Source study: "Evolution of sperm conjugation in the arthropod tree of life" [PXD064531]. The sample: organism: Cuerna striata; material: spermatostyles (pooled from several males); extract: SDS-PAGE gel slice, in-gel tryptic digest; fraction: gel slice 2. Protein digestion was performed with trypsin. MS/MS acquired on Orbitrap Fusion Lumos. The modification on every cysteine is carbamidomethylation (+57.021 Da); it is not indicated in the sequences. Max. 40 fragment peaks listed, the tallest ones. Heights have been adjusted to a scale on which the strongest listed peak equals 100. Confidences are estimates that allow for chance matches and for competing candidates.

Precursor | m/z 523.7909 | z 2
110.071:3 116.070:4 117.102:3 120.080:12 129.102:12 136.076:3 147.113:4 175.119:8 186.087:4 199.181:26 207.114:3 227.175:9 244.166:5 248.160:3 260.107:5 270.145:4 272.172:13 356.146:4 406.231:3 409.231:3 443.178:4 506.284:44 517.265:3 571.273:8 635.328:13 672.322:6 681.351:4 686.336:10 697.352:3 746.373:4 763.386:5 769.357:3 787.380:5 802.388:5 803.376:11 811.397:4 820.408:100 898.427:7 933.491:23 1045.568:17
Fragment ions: none
Leading candidate: unassigned
Measured neutral mass: 1045.567 Da